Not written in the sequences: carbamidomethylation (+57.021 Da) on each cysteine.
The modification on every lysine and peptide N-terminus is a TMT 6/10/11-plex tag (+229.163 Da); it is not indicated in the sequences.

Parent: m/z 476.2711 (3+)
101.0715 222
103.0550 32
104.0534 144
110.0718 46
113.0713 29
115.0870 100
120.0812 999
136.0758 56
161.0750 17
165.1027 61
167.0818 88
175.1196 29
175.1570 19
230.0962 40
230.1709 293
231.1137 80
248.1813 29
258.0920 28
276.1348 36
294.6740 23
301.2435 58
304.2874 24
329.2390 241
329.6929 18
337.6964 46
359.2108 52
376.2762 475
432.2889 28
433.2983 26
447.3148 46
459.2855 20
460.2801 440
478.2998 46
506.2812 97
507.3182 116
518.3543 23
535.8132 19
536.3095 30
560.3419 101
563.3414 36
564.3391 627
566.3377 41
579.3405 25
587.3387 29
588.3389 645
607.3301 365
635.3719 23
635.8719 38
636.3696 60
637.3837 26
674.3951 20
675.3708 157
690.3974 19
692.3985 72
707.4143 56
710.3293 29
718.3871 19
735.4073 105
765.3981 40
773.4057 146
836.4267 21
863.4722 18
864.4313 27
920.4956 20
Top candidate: VMQFQGMK
Posterior probability: 99%
Mods: only the fixed ones
Chemical formula: C58[13C]8H109N13[15N]2O15S2
Calculated monoisotopic mass: 1425.7878 Da
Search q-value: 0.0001
Measured neutral mass: 1425.791 Da
Marked peaks: 376.28 is y1; 507.32 is y2; 564.34 is y3; 692.40 is y4; 329.24 is b1; 460.28 is b2; 588.34 is b3; 735.41 is b4; 863.47 is b5; 920.50 is b6; 675.37 is y4-NH3; 718.39 is b4-NH3; 301.24 is a1; 432.29 is a2; 560.34 is a3; 707.41 is a4; 276.13 is int(QF); 101.07 is imm(Q); 104.05 is imm(M); 120.08 is imm(F); 230.17 is intact tag

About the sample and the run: Organism(s): Rattus norvegicus. Experimental condition: material: adenohypophysis; multiplexed conditions: negative control and GnRH (gonadorelin) treated. Proteolysis: trypsin. Spectra were recorded on Q Exactive HF using HCD fragmentation.